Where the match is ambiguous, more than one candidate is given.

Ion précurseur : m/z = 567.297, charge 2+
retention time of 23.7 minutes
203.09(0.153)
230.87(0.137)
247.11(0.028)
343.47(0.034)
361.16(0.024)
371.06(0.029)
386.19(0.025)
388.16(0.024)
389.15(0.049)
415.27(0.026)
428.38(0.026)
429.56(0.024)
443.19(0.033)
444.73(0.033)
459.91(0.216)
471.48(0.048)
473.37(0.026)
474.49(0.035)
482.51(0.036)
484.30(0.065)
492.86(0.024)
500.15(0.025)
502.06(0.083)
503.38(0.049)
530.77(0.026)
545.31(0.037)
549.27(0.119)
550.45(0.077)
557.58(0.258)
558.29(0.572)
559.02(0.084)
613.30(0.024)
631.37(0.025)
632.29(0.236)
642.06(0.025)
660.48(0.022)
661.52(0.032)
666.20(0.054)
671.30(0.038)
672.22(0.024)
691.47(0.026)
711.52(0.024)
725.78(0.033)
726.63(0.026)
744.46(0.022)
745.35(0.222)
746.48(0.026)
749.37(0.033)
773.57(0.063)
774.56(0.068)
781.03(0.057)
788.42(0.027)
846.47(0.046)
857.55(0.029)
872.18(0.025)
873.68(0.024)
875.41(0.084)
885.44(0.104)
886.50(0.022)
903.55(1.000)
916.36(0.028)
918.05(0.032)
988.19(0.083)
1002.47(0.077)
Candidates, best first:
1. MVGTIEDAVAK, 99%
Modified residues: none
Calculated monoisotopic mass: 1132.5798 Da
Share of listed intensity explained: 56%
Backbone bonds with an ion: 8 of 10
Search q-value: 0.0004
Protein: ATP synthase subunit beta (atpD_2, A0A1F2PFQ4)
Residues: 450-460
Measured neutral mass: 1132.579 Da
Termini: one end was not made by the enzyme
Order not fixed by the main ion series: A8-V9, A10-K11
Matched peaks: y4+ at 388.16; y6+ at 632.29; y7+ at 745.35; y8+ at 846.47; y9+ at 903.55; y10+ at 1002.47; b4+ at 389.15; b6+ at 631.37; b9+ at 916.36; y9-H2O+ at 885.44; b5-H2O+ at 484.30; b6-H2O+ at 613.30; a2+ at 203.09; a4+ at 361.16; y10++ or b5+ at 502.06; precursor-H2O++ at 558.29; precursor-NH3++ at 559.02; y7+ isotope at 746.48

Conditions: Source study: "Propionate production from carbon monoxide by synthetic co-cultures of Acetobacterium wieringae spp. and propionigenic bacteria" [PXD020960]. Species listed for the study: Acetobacterium wieringae and Anaerotignum neopropionicum DSM 3847. Recorded for this sample: strain: Acetobacterium wieringae strain JM + Anaerotignum neopropionicum DSM 3847; material: cell pellet; treatment: carbon monoxide with 20 mM acetate; medium: basal medium with 1 mM formate, 0.1 g/L yeast extract, 20 mM acetate, CO/N2/CO2 (50:30:20) headspace; time: day 15; extract: SDS lysate, in-gel trypsin digest; fraction: gel slice 2. Digestion protease: trypsin. Instrument: LTQ Orbitrap (fragmentation by CID). Expect fragment mass errors of up to 0.5 m/z.